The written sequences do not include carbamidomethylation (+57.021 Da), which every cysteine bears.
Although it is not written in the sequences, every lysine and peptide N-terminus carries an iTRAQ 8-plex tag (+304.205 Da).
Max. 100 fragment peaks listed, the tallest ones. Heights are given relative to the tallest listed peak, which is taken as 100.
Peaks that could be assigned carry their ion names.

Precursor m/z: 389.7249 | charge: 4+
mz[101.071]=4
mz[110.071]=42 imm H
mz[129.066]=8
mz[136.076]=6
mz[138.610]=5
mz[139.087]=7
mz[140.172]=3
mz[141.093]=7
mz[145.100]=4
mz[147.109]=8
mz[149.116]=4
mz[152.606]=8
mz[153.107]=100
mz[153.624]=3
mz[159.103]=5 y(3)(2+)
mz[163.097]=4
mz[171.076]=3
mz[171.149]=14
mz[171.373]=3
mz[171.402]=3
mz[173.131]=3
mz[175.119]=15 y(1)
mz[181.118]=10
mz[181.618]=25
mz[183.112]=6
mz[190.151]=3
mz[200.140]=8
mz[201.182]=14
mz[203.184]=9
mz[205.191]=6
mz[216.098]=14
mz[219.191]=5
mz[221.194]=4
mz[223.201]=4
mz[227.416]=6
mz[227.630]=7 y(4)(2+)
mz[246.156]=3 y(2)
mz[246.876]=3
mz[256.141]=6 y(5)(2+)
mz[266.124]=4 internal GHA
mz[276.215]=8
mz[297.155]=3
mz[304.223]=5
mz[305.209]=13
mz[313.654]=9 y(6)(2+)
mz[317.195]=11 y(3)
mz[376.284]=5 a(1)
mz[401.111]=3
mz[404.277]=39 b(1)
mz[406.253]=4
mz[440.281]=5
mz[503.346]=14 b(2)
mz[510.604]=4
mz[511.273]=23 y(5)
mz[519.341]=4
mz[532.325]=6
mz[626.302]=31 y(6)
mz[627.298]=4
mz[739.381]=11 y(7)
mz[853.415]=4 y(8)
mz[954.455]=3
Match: VVVTNLN[Deamidated]GHAAR (confidence 99%)
Theoretical neutral mass: 1554.8785 Da | Precursor error: -5.1 ppm | Explained intensity: 38% | Source protein: Elongator complex protein 2 (ELP2, A0A8C2S6E5) | Residues: 49-60 | Taxon: Capra hircus | Observed mass: 1554.870 Da | Residues the ladder does not order: V3-T4

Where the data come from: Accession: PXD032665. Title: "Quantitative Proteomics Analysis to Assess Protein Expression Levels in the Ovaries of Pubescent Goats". Sample source (organism): Capra hircus. Conditions of this sample: strain: Anhui white goat; material: ovary; itraq mix: prepubertal and pubertal ovaries. Digestion was done with trypsin. Measurements were performed with Q Exactive HF as the instrument.